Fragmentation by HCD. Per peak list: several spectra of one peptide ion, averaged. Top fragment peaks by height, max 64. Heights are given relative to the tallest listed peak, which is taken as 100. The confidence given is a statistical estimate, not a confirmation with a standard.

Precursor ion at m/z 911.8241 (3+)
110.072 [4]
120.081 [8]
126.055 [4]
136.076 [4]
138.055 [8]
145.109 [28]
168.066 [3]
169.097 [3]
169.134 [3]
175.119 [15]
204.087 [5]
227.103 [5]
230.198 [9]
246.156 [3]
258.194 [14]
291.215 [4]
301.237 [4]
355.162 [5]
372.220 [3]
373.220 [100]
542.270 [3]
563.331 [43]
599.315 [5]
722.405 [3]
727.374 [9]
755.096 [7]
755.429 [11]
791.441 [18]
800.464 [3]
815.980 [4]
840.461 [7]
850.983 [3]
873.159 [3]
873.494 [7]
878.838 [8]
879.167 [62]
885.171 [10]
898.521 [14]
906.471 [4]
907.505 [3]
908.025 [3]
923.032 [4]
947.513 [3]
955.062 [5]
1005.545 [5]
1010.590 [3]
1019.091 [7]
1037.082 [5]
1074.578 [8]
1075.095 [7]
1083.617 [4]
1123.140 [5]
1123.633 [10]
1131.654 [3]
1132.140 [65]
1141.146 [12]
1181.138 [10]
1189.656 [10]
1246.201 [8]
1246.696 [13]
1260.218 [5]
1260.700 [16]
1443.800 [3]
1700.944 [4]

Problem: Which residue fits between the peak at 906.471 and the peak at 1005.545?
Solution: The residue matching the gap of 99.074 is valine (V), residue mass 99.068.

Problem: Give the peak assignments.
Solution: y1 +R 175.119; y2 +A 246.156; y5 +AFV 563.331; y7 +LD 791.441; y8 +D 906.471; y9 +V 1005.545; y15 2+ 947.513; y19 2+ 1181.138; b1 +[+144.1021]-L 258.194; b2 +D 373.220; b4 +PE 599.315; b5 +Q 727.374; b6 +L 840.461; y12-H3PO4 1443.800; y12-H3PO4 2+ 722.405; y13-H3PO4 2+ 800.464; y15-H3PO4 2+ 898.521; y16-H3PO4 2+ 955.062; y17-H3PO4 2+ 1019.091; y18-H3PO4 2+ 1083.617; y19-H3PO4 2+ 1132.140; y20-H3PO4 2+ 1189.656; b12-H3PO4 2+ 815.980; b14-H3PO4 2+ 923.032; b16-H3PO4 2+ 1037.082; a1 230.198; p-H3PO4 3+ 879.167; internal-PE 227.103; internal-PEQ 355.162; Imm-F 120.081; whole tag 145.109

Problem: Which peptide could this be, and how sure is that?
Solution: [+144.1021]-LDPEQLPVRPK[+144.1021]S[+79.9663]VDLDAFVAR
Estimated probability: 0.99
Close rivals: none